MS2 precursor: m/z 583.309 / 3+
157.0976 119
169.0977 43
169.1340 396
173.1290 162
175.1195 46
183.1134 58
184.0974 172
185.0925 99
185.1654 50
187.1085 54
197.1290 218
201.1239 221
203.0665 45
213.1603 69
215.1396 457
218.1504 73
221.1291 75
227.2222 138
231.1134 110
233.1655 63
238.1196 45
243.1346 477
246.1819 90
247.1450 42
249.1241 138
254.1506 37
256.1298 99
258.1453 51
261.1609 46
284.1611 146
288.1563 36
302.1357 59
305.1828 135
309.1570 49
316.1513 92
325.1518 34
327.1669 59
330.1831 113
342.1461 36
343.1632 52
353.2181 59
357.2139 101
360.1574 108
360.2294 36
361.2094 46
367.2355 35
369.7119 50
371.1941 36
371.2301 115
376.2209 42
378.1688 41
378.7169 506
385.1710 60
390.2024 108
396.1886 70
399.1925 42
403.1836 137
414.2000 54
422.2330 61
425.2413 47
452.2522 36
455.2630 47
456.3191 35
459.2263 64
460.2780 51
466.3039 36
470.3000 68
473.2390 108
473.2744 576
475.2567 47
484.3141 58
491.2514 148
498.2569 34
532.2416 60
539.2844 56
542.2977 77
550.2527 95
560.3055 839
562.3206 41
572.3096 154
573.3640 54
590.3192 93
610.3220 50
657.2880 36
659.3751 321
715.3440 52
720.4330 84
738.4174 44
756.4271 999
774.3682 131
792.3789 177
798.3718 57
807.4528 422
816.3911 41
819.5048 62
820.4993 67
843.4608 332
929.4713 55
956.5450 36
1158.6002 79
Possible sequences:
1. LEFTVSDISPVSPASAK [0.99]
Modifications: none
Formula: C78H126N18O27
Monoisotopic mass: 1746.9040 Da
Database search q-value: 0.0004
Order not fixed by the main ion series: L1-E2, S6-D7, A16-K17
Explained peaks:
157.10 int SP-CO
169.10 int PA
169.13 int PV-CO
185.09 int SP
187.11 int VS
197.13 int PV
201.12 y(2)-NH3
203.07 int SD
215.14 a(2)
218.15 y(2)
221.13 int FT-CO
231.11 int FT-H2O
238.12 int SPA-H2O
243.13 b(2)
249.12 int FT
256.13 int SPA
284.16 int SPV
288.16 y(3)-NH3
302.14 int VSD
305.18 y(3)
316.15 int SDI
327.17 int PASA
343.16 int SPAS
360.16 int EFT-H2O
369.71 y(8)-H2O^2
371.19 int SPVS
376.22 y(4)
378.17 int EFT
378.72 y(8)^2
390.20 b(3)
403.18 int TVSD
422.23 y(9)^2
452.25 int PVSPA
455.26 y(5)-H2O
473.24 b(4)-H2O
473.27 y(5)
491.25 b(4)
539.28 int PVSPAS
542.30 y(6)-H2O
560.31 y(6)
572.31 b(5)-H2O
590.32 b(5)
659.38 y(7)
738.42 y(8)-H2O
756.43 y(8)
774.37 b(7)-H2O
792.38 b(7)
843.46 y(9)
956.55 y(10)
1158.60 y(12)

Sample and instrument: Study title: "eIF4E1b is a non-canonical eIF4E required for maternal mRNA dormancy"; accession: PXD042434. The sample is from Danio rerio. Enzyme used for proteolysis: trypsin. Ions fragmented via HCD.